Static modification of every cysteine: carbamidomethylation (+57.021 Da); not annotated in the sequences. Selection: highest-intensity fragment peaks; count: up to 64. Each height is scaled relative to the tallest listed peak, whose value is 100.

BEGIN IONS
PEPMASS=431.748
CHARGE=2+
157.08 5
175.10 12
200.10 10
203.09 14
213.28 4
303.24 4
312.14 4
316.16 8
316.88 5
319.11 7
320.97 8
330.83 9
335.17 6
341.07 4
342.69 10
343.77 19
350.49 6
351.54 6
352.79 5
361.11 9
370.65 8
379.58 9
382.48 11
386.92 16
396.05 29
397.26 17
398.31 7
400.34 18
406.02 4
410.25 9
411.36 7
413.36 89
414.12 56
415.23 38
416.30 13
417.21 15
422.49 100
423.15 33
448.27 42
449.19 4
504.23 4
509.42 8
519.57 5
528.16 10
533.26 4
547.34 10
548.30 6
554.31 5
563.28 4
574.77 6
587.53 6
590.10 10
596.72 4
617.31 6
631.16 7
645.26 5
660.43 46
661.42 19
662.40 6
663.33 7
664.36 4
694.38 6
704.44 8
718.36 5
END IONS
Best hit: SDLVISTK
Posterior probability: 80%
Also possible: SDIVISTK (10%)
Mass alone cannot separate the I and L versions.
Assigned peaks (top candidate): y3 = 335.17; y4 = 448.27; y5 = 547.34; y6 = 660.43; y6(2+) = 330.83; b2 = 203.09; b3 = 316.16; b5 = 528.16; a2 = 175.10; prec-18(2+) = 422.49; y4+i = 449.19; y6+i = 661.42

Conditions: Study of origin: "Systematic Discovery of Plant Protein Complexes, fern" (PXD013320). The sample was taken from Ceratopteris richardii. Experimental condition: run type: fraction series; material: frond extract; extract: native extract, size exclusion chromatography. The proteins underwent trypsin digestion. The mass spectrometer was Orbitrap Fusion. Fragment masses are of low resolution, good to about 0.5 m/z.